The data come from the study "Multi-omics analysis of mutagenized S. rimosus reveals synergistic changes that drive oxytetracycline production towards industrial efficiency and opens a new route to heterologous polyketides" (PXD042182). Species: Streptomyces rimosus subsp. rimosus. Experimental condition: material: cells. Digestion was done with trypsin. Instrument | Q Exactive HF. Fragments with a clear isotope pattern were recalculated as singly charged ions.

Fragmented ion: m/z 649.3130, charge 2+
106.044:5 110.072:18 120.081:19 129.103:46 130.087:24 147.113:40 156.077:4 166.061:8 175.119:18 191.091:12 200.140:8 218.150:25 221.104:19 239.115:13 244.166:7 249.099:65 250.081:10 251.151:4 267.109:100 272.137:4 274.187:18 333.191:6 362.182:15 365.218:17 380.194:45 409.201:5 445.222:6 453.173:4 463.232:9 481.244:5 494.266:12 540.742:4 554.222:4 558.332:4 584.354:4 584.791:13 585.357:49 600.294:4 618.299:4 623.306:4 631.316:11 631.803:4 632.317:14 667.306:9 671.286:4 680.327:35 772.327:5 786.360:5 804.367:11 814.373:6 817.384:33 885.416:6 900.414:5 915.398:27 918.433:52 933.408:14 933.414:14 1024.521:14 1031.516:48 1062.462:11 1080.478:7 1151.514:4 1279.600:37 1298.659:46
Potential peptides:
- EHLTHGEEFAK [99%]
Formula: C57H84N16O19
Theoretical neutral mass: 1296.6099 Da
Precursor error: +1.2 ppm
Cleavages seen: 10 of 10
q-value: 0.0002
Source protein: Phenyloxazoline synthase MbtB (mbtB1, A0ABY3YX84)
Location: 245-255
Organism: Streptomyces rimosus
Stretches of unproven order: none
What each peak is: 110.072 (immonium H); 120.081 (immonium F); 129.103 (y1-H2O+); 130.087 (y1-NH3+); 147.113 (y1+); 200.140 (y2-H2O+); 218.150 (y2+); 239.115 (a2+); 249.099 (b2-H2O+); 251.151 (int(HL)); 267.109 (b2+); 362.182 (b3-H2O+); 365.218 (y3+); 380.194 (b3+); 409.201 (y7++); 453.173 (int(HGEE)); 463.232 (b4-H2O+); 481.244 (b4+); 494.266 (y4+); 540.742 (b9++); 584.791 (y10++); 600.294 (b5-H2O+); 618.299 (b5+); 623.306 (y5+); 680.327 (y6+); 786.360 (b7-H2O+); 804.367 (b7+); 817.384 (y7+); 915.398 (b8-H2O+); 918.433 (y8+); 933.408 (b8+); 1031.516 (y9+); 1062.462 (b9-H2O+); 1080.478 (b9+); 1151.514 (b10+)